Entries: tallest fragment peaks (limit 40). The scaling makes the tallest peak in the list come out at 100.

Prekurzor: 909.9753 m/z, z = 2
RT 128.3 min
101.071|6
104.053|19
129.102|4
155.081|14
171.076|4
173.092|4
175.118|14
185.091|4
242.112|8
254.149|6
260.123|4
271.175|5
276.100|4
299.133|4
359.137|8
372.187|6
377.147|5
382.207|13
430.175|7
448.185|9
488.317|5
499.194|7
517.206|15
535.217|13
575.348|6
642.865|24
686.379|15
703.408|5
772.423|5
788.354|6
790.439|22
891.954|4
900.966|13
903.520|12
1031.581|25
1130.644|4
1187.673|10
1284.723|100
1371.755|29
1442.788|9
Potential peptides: {"SGMTASPGVQISQSSILR": 0.99}
PTMs: none
Elemental formula: C75H131N23O27S
Calculated mass: 1817.9305 Da
Error: +3.0 ppm
Share of listed intensity explained: 94%
Precursor neutral mass: 1817.936 Da
Residues the ladder does not order: S1-M3, S15-L17
Peak labels:
m/z 175.118: y1
m/z 488.317: y4
m/z 575.348: y5
m/z 703.408: y6
m/z 790.439: y7
m/z 903.520: y8
m/z 1031.581: y9
m/z 1130.644: y10
m/z 1187.673: y11
m/z 1284.723: y12
m/z 642.865: y12^2+
m/z 1371.755: y13
m/z 686.379: y13^2+
m/z 1442.788: y14
m/z 772.423: y15^2+
m/z 276.100: b3
m/z 377.147: b4
m/z 448.185: b5
m/z 535.217: b6
m/z 788.354: b9
m/z 271.175: y2-NH3
m/z 359.137: b4-H2O
m/z 430.175: b5-H2O
m/z 517.206: b6-H2O
m/z 900.966: parent-H2O^2+
m/z 155.081: internal-PG
m/z 173.092: internal-TA
m/z 185.091: internal-SP
m/z 242.112: internal-SPG
m/z 254.149: internal-PGV
m/z 260.123: internal-TAS
m/z 382.207: internal-PGVQ
m/z 101.071: imm Q
m/z 104.053: imm M

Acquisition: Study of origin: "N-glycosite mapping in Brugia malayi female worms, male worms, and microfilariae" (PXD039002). The biological source of the sample is Brugia malayi. Experimental condition: material: whole worms; time: adult male; treatment: PNGase F deglycosylation in 18O water; extract: total tryptic peptides (no enrichment). Protease for the digest: trypsin. The instrument used was Q Exactive.